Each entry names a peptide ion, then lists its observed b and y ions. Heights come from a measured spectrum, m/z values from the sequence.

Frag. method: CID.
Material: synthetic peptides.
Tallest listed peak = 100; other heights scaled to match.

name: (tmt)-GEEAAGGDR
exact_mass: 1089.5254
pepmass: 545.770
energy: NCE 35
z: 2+
masses: [175.119, 287.192, 290.146, 347.167, 404.189, 416.234, 475.226, 616.314, 675.306, 687.351, 744.373, 801.394, 804.348, 916.421]
heights: [29, 6, 1, 2, 5, 34, 8, 21, 17, 21, 14, 9, 6, 100]
assignment: ["y(1)", "b(1)", "y(2)", "y(3)", "y(4)", "b(2)", "y(5)", "b(4)", "y(7)", "b(5)", "b(6)", "b(7)", "y(8)", "b(8)"]

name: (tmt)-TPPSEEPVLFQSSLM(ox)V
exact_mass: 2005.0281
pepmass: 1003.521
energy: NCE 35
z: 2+
masses: [331.218, 378.206, 465.238, 525.323, 552.270, 612.355, 680.328, 741.398, 827.397, 870.441, 940.481, 967.493, 1066.562, 1136.602, 1179.646, 1265.645, 1326.714, 1394.687, 1454.773, 1541.805, 1628.837, 1675.825, 1741.921]
heights: [42, 6, 8, 1, 21, 3, 40, 24, 60, 96, 43, 2, 74, 51, 100, 14, 82, 2, 45, 17, 12, 58, 30]
assignment: ["b(1)", "y(3)", "y(4)", "b(3)", "y(5)", "b(4)", "y(6)", "b(5)", "y(7)", "b(6)", "y(8)", "b(7)", "b(8)", "y(10)", "b(9)", "y(11)", "b(10)", "y(12)", "b(11)", "b(12)", "b(13)", "y(15)", "b(14)"]

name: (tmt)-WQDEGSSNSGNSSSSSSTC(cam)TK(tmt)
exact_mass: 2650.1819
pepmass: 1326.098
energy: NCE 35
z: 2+
masses: [376.276, 416.250, 477.323, 544.308, 637.354, 659.335, 738.402, 788.378, 825.434, 845.399, 912.466, 932.431, 999.498, 1019.463, 1086.530, 1133.506, 1173.562, 1220.538, 1260.594, 1277.560, 1374.637, 1391.603, 1431.658, 1478.635, 1518.690, 1565.667, 1632.733, 1652.699, 1719.765, 1739.731, 1806.797, 1826.763, 1863.819, 1913.795, 1992.861]
heights: [4, 7, 7, 15, 14, 100, 14, 34, 23, 10, 23, 16, 22, 8, 28, 27, 24, 14, 31, 11, 13, 18, 22, 10, 29, 9, 11, 6, 14, 6, 7, 6, 27, 3, 42]
assignment: ["y(1)", "b(1)", "y(2)", "b(2)", "y(3)", "b(3)", "y(4)", "b(4)", "y(5)", "b(5)", "y(6)", "b(6)", "y(7)", "b(7)", "y(8)", "b(8)", "y(9)", "b(9)", "y(10)", "b(10)", "y(11)", "b(11)", "y(12)", "b(12)", "y(13)", "b(13)", "y(14)", "b(14)", "y(15)", "b(15)", "y(16)", "b(16)", "y(17)", "b(17)", "y(18)"]

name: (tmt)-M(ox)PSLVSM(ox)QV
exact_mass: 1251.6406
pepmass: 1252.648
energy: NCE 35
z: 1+
masses: [377.206, 393.180, 480.212, 561.290, 579.281, 674.374, 692.365, 773.443, 860.475, 876.450, 1007.510, 1135.569]
heights: [8, 1, 2, 6, 2, 26, 4, 77, 21, 100, 37, 48]
assignment: ["b(1)", "y(3)", "y(4)", "b(3)", "y(5)", "b(4)", "y(6)", "b(5)", "b(6)", "y(8)", "b(7)", "b(8)"]

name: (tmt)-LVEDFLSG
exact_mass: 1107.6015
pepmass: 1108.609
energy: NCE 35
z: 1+
masses: [343.254, 442.323, 571.365, 686.392, 833.461, 946.545, 1033.577]
heights: [6, 11, 16, 100, 77, 98, 47]
assignment: ["b(1)", "b(2)", "b(3)", "b(4)", "b(5)", "b(6)", "b(7)"]

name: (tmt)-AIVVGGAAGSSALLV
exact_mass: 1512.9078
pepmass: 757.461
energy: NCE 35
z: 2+
masses: [414.291, 513.360, 612.428, 646.377, 669.450, 717.414, 726.471, 797.508, 868.545, 902.494, 925.567, 1001.563, 1012.599, 1099.631, 1100.631, 1170.668, 1283.752]
heights: [33, 67, 67, 33, 17, 33, 100, 67, 83, 33, 17, 17, 50, 17, 17, 33, 33]
assignment: ["b(2)", "b(3)", "b(4)", "y(7)", "b(5)", "y(8)", "b(6)", "b(7)", "b(8)", "y(11)", "b(9)", "y(12)", "b(10)", "b(11)", "y(13)", "b(12)", "b(13)"]

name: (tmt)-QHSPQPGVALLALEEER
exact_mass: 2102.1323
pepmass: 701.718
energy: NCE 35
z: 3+
masses: [248.147, 291.664, 304.162, 340.190, 358.229, 404.219, 430.230, 433.204, 452.746, 481.256, 486.772, 495.288, 522.290, 530.790, 562.247, 566.309, 571.824, 582.320, 600.335, 622.851, 648.862, 675.331, 679.372, 712.891, 714.912, 746.368, 761.417, 771.454, 804.933, 807.431, 835.975, 859.452, 873.463, 900.496, 904.484, 961.505, 965.018, 972.536, 1043.573, 1060.574, 1131.611, 1142.642, 1199.663, 1244.695, 1296.716]
heights: [6, 1, 4, 2, 3, 30, 3, 9, 2, 15, 5, 8, 4, 55, 22, 96, 4, 22, 8, 100, 45, 51, 75, 5, 44, 59, 13, 21, 6, 49, 16, 39, 4, 10, 2, 2, 12, 28, 27, 10, 2, 4, 2, 5, 17]
assignment: ["b(2)^2+", "b(3)^2+", "y(2)", "b(4)^2+", "b(1)", "b(5)^2+", "y(7)^2+", "y(3)", "b(6)^2+", "b(7)^2+", "y(8)^2+", "b(2)", "y(9)^2+", "b(8)^2+", "y(4)", "b(9)^2+", "y(10)^2+", "b(3)", "y(11)^2+", "b(10)^2+", "y(12)^2+", "y(5)", "b(4)", "y(13)^2+", "b(12)^2+", "y(6)", "y(14)^2+", "b(13)^2+", "y(15)^2+", "b(5)", "b(14)^2+", "y(7)", "y(16)^2+", "b(15)^2+", "b(6)", "b(7)", "b(16)^2+", "y(8)", "y(9)", "b(8)", "b(9)", "y(10)", "y(11)", "b(10)", "y(12)"]

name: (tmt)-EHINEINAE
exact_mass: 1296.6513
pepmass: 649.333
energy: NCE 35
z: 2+
masses: [333.140, 362.203, 426.724, 446.225, 470.230, 483.266, 496.272, 540.288, 575.806, 609.356, 689.310, 723.399, 852.441, 939.453, 965.525]
heights: [5, 2, 18, 2, 3, 17, 3, 75, 100, 9, 2, 4, 9, 1, 21]
assignment: ["y(3)", "b(4)^2+", "b(5)^2+", "y(4)", "y(8)^2+", "b(6)^2+", "b(2)", "b(7)^2+", "b(8)^2+", "b(3)", "y(6)", "b(4)", "b(5)", "y(8)", "b(6)"]

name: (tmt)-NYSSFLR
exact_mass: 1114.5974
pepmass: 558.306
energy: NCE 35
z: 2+
masses: [175.119, 288.203, 344.213, 435.271, 507.276, 522.303, 594.308, 609.336, 681.341, 772.399, 828.409, 941.493]
heights: [24, 4, 18, 4, 15, 7, 15, 18, 43, 30, 100, 58]
assignment: ["y(1)", "y(2)", "b(1)", "y(3)", "b(2)", "y(4)", "b(3)", "y(5)", "b(4)", "y(6)", "b(5)", "b(6)"]

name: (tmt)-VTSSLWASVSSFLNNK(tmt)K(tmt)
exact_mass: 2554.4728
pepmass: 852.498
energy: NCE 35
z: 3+
masses: [329.239, 376.276, 424.292, 430.286, 481.313, 517.318, 537.855, 604.350, 611.390, 654.906, 698.422, 717.434, 733.534, 747.956, 791.472, 826.990, 903.514, 920.030, 961.620, 974.551, 976.572, 1020.088, 1061.583, 1063.604, 1074.703, 1090.609, 1114.128, 1160.651, 1221.772, 1247.683, 1308.804, 1395.836]
heights: [4, 32, 7, 4, 7, 4, 7, 11, 7, 7, 14, 100, 11, 7, 21, 21, 14, 11, 32, 11, 11, 11, 11, 11, 11, 18, 25, 4, 4, 4, 7, 7]
assignment: ["b(1)", "y(1)", "y(3)^2+", "b(2)", "y(4)^2+", "b(3)", "y(5)^2+", "b(4)", "y(6)^2+", "y(7)^2+", "y(8)^2+", "b(5)", "y(2)", "y(9)^2+", "y(10)^2+", "y(11)^2+", "b(6)", "y(12)^2+", "y(4)", "b(7)", "y(13)^2+", "y(14)^2+", "b(8)", "y(15)^2+", "y(5)", "b(16)^2+", "y(16)^2+", "b(9)", "y(6)", "b(10)", "y(7)", "y(8)"]

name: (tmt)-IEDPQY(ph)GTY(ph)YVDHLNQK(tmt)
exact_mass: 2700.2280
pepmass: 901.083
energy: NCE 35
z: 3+
masses: [343.254, 376.276, 434.764, 472.297, 492.277, 504.334, 541.811, 587.324, 618.377, 623.343, 731.461, 744.858, 795.382, 812.435, 823.893, 868.520, 945.407, 983.547, 985.894, 1009.437, 1042.436, 1055.465, 1057.963, 1082.616, 1099.458, 1112.486, 1115.476, 1163.487, 1213.534, 1245.679, 1456.564, 1646.778, 1833.722]
heights: [4, 13, 5, 7, 3, 4, 1, 68, 16, 3, 9, 5, 3, 7, 6, 100, 11, 6, 7, 28, 7, 5, 48, 3, 4, 3, 6, 4, 1, 1, 1, 2, 1]
assignment: ["b(1)", "y(1)", "y(5)^2+", "b(2)", "y(6)^2+", "y(2)", "y(7)^2+", "b(3)", "y(3)", "y(8)^2+", "y(4)", "y(9)^2+", "y(10)^2+", "b(5)", "y(11)^2+", "y(5)", "y(12)^2+", "y(6)", "b(13)^2+", "y(13)^2+", "b(14)^2+", "b(6)", "y(14)^2+", "y(7)", "b(15)^2+", "b(7)", "y(15)^2+", "b(16)^2+", "b(8)", "y(8)", "b(9)", "y(11)", "b(12)"]

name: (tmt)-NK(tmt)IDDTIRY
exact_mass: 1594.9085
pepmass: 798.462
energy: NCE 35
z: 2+
masses: [338.182, 344.213, 451.266, 465.295, 522.808, 552.314, 573.332, 626.859, 629.874, 667.341, 701.471, 707.925, 782.368, 814.555, 895.452, 929.582, 1044.609, 1145.657, 1252.710, 1258.741]
heights: [2, 2, 4, 14, 16, 90, 8, 5, 13, 88, 10, 43, 6, 6, 5, 100, 100, 4, 3, 4]
assignment: ["y(2)", "b(1)", "y(3)", "b(4)^2+", "b(5)^2+", "y(4)", "b(6)^2+", "y(8)^2+", "b(7)^2+", "y(5)", "b(2)", "b(8)^2+", "y(6)", "b(3)", "y(7)", "b(4)", "b(5)", "b(6)", "y(8)", "b(7)"]

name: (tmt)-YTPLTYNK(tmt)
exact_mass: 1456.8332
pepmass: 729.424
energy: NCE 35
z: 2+
masses: [376.276, 377.718, 393.234, 482.787, 490.319, 494.281, 533.311, 653.382, 704.418, 754.430, 805.466, 867.514, 964.567, 968.529, 1065.614, 1082.572]
heights: [7, 2, 34, 2, 13, 49, 3, 17, 12, 18, 9, 7, 100, 5, 32, 7]
assignment: ["y(1)", "y(4)^2+", "b(1)", "y(6)^2+", "y(2)", "b(2)", "y(7)^2+", "y(3)", "b(4)", "y(4)", "b(5)", "y(5)", "y(6)", "b(6)", "y(7)", "b(7)"]